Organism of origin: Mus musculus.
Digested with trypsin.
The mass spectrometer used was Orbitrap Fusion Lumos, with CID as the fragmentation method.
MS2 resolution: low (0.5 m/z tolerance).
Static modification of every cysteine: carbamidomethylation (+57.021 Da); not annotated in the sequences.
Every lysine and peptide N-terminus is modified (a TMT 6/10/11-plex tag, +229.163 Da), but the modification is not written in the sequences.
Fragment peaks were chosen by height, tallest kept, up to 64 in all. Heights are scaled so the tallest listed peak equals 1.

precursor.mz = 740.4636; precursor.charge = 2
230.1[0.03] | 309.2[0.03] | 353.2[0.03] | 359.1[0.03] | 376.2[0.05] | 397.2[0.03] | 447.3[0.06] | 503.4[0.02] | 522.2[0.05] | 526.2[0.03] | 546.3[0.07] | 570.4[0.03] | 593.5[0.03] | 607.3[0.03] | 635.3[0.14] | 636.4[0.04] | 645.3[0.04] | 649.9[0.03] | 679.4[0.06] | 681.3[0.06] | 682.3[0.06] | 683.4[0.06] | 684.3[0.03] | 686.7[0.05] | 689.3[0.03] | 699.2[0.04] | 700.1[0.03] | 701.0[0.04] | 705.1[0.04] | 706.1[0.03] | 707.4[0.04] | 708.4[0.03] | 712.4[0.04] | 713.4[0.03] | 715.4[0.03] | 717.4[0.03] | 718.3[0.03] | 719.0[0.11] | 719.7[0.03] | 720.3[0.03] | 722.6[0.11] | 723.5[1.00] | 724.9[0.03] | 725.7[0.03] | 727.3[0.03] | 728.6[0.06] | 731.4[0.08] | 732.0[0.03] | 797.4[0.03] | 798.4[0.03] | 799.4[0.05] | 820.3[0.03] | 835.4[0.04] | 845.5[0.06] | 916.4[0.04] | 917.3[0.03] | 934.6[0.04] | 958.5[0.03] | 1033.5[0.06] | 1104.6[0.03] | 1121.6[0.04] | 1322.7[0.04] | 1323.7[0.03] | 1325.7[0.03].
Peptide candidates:
1) EYLVTVVAK (prob. 99%)
Mods: only the fixed ones; Formula: C64[13C]8H120N12[15N]2O18; Precursor error: +0.8 ppm; Share of listed intensity explained: 24%; Backbone bonds with an ion: 7 of 8
Ions assigned:
- 635.3: b3
- 731.4: prec-18(2+)
- 546.3: y3
- 1033.5: b7
- 845.5: y6
- 447.3: y2
- 376.2: y1
- 522.2: b2
- 835.4: b5
- 636.4: b3+i
- 1121.6: y8
- 916.4: b6-18
- 645.3: y4
- 958.5: y7
- 359.1: b1
- 607.3: a3